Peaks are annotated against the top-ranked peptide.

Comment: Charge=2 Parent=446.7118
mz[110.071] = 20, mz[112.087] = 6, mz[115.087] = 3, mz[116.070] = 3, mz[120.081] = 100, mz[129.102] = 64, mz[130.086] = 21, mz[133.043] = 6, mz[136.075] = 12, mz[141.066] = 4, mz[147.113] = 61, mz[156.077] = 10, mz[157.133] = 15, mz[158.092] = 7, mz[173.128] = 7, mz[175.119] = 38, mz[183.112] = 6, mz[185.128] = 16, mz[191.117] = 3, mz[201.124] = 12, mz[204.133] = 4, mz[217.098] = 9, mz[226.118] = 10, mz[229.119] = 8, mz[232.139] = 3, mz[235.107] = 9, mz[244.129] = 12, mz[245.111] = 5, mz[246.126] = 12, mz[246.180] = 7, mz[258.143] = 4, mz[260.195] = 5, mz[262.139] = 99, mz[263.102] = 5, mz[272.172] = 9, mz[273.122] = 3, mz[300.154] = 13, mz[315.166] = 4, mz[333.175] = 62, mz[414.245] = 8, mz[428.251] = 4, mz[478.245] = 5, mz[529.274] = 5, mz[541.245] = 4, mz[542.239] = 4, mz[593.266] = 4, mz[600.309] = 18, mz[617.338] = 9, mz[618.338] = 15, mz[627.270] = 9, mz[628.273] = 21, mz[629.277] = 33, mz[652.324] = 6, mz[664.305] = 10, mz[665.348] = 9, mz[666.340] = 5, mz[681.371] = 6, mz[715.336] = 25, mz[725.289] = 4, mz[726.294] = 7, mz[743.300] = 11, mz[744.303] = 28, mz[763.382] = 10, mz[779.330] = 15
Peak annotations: 112.087 R-NH3 immonium, 158.092 y1-NH3, 175.119 y1, 201.124 a2, 229.119 b2, 232.139 y2, 300.154 b3, 414.245 y4-CH4SO, 478.245 y4, 529.274 y5-CH4SO, 593.266 y5, 600.309 y6-CH4SO, 664.305 y6, 715.336 y7-CH4SO, 779.330 y7
Likeliest peptide: IDADM[Oxidation]VGR 0.90
Modifications: oxidation on M5
Molecular formula: C35H61N11O14S
Matched intensity: 18%
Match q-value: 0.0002
Source protein: Uridine 5'-monophosphate synthase (Umps, P13439)
Taxon: Mus musculus
Order not shown by the fragments: M5-V6

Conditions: Species sampled: Mus musculus. Digest: trypsin. Spectra were acquired by HCD fragmentation; the instrument was Orbitrap Exploris 480.